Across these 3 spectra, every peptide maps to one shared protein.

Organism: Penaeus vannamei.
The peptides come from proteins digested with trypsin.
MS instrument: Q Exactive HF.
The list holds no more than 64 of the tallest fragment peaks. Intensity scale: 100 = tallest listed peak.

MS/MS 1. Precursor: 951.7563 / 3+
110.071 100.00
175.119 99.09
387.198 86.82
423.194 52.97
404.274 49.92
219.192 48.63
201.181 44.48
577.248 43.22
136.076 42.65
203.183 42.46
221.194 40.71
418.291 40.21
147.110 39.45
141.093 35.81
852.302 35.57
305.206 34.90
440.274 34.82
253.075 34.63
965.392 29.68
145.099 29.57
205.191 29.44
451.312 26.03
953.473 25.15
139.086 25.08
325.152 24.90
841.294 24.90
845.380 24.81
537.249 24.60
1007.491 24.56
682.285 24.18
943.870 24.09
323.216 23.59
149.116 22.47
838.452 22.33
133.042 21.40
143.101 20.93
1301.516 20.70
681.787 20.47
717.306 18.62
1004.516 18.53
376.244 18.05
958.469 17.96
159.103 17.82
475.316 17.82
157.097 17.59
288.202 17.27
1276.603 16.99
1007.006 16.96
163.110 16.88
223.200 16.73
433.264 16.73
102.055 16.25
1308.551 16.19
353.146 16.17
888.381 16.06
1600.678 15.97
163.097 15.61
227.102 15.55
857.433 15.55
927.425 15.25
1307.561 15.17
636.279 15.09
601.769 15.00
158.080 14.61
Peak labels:
m/z 102.055: Imm-E
m/z 110.071: Imm-H
m/z 133.042: Imm-C(cam)
m/z 175.119: y1
m/z 423.194: b4²⁺
m/z 433.264: b1
m/z 537.249: b6²⁺
m/z 577.248: y5
m/z 601.769: b7²⁺
m/z 681.787: b8²⁺
m/z 682.285: b8²⁺+i
m/z 717.306: b9²⁺
m/z 845.380: b4
m/z 852.302: y7
m/z 888.381: b12²⁺
m/z 958.469: b5
m/z 965.392: y8
m/z 1307.561: y11
Proposed peptide: (itraq8)-QC(cam)HDIN(deam)EC(cam)AIDNLLC(cam)DGGQC(cam)R (confident, 98%)

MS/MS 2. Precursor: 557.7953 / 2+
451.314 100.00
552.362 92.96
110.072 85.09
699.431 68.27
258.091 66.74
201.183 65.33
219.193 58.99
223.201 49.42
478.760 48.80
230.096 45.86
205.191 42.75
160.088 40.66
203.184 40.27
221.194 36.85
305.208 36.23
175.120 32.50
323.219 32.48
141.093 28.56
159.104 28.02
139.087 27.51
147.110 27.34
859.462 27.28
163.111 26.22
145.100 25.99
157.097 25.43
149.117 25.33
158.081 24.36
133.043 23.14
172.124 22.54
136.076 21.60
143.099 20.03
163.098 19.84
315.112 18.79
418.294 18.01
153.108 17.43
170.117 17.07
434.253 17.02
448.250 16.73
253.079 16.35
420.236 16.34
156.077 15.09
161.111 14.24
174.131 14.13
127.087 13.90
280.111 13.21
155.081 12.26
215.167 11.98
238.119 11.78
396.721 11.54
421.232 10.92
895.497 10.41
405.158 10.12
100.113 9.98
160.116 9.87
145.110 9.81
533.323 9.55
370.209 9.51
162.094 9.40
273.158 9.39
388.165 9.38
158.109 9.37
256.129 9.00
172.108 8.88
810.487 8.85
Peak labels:
m/z 133.043: Imm-C(cam)
m/z 238.119: b3-H2O
m/z 256.129: b3
m/z 315.112: int. GPC(cam)
m/z 405.158: int. PC(cam)F
m/z 421.232: y4-H2O²⁺
m/z 451.314: y1
m/z 478.760: y5²⁺
m/z 552.362: y2
m/z 699.431: y3
m/z 859.462: y4
Proposed peptide: TGPC(cam)FTK(itraq8) (confident, 98%)

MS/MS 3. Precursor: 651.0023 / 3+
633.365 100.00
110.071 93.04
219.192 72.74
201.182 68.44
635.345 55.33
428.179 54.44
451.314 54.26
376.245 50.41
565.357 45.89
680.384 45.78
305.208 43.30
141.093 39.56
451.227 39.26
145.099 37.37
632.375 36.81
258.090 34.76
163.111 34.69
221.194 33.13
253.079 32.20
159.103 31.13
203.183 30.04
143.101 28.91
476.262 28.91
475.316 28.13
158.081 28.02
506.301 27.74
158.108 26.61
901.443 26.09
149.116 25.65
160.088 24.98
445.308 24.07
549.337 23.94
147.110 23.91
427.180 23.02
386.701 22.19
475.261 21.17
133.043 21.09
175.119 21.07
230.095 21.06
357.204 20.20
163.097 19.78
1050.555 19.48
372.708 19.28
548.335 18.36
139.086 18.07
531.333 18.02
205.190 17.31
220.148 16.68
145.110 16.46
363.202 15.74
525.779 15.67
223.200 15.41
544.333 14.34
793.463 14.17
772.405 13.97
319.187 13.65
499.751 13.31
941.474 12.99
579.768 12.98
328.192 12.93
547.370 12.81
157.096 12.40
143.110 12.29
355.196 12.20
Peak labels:
m/z 110.071: Imm-H
m/z 133.043: Imm-C(cam)
m/z 305.208: whole tag
m/z 376.245: b1
m/z 386.701: b4²⁺
m/z 451.227: b5²⁺
m/z 451.314: y1
m/z 475.316: b2
m/z 499.751: b6²⁺
m/z 525.779: y7²⁺
m/z 548.335: y3-NH3
m/z 565.357: y3
m/z 579.768: b7²⁺
m/z 635.345: b3
m/z 680.384: y4
m/z 772.405: b4
m/z 793.463: y5
m/z 901.443: b5
m/z 1050.555: y7
Proposed peptide: (itraq8)-AVC(cam)HEPC(cam)LN(deam)GGK(itraq8) (confident, 99%)

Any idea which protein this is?
Putative fibrillin-2-like (C7M84_002386, A0A3R7PW33).